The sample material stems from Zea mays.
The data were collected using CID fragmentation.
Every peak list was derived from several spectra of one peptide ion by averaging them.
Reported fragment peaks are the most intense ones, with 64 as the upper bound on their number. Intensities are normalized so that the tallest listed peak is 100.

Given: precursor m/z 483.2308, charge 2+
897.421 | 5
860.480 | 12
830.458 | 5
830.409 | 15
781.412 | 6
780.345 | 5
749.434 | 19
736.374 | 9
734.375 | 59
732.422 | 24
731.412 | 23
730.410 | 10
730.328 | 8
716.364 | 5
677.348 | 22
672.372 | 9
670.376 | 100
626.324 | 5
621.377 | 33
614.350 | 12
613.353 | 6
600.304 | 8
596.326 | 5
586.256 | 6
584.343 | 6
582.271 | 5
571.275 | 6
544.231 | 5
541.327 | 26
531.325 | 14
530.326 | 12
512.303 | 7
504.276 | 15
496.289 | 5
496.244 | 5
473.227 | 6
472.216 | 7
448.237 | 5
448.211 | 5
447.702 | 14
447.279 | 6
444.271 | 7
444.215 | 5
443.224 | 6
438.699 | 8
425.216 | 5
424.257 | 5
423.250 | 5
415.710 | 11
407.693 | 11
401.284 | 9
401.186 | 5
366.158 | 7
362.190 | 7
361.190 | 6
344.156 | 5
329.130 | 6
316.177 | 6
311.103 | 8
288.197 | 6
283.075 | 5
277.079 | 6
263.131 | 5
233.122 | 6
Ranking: {"AC[+57.0215]GM[+15.9949]ELLR": 0.99}
Formula: C38H68N12O13S2
Theoretical neutral mass: 964.4470 Da
Backbone bonds with an ion: 6 of 7
Stretches of unproven order: L7-R8
Fragment matches: 288.197 [y2] | 401.284 [y3] | 415.710 [y7-CH4SO^2+] | 438.699 [y7-H2O^2+] | 447.702 [y7^2+] | 448.211 [y7^2+ M+1] | 512.303 [y4-H2O] | 530.326 [y4] | 613.353 [y5-CH4SO] | 670.376 [y6-CH4SO] | 677.348 [y5] | 716.364 [y6-H2O] | 734.375 [y6] | 830.409 [y7-CH4SO]